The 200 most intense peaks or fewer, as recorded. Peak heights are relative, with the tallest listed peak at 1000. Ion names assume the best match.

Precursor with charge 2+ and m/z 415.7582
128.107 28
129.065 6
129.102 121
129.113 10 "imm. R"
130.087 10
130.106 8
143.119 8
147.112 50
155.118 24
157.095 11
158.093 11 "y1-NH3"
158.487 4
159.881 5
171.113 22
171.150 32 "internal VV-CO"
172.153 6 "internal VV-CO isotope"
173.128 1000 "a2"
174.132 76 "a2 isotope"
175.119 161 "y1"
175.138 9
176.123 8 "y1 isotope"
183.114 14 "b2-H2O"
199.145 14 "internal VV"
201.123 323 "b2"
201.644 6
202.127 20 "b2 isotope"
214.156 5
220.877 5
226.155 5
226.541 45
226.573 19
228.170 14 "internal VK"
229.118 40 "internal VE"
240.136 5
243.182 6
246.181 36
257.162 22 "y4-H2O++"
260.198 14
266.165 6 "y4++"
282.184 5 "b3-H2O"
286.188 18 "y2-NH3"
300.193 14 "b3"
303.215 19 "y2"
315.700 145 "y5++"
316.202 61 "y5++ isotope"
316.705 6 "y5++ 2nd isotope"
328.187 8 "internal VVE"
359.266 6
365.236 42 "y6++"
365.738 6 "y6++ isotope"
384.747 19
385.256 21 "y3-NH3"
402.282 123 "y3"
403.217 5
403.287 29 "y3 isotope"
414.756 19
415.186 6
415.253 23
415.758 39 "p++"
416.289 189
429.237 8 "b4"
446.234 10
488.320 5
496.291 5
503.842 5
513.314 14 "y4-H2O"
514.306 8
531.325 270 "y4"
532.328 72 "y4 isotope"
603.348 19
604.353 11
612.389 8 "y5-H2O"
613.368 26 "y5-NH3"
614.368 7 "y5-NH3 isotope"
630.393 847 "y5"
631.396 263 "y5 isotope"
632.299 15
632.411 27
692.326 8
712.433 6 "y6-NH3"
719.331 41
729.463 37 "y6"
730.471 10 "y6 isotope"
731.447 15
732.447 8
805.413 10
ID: TVVEVKR
Probability correct: 0.99
Mods: none; Precursor error: -0.4 ppm; Share of listed intensity explained: 81%; Bonds covered: 6 of 6; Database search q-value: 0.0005; Measured neutral mass: 829.502 Da; Stretches of unproven order: none

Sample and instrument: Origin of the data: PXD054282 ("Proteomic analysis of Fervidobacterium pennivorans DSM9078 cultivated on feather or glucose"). Species sampled: Fervidobacterium pennivorans DSM 9078. Sample details: strain: DSM 9078; genome: CP003260. Proteins were proteolysed with trypsin. Run on Orbitrap Exploris 480.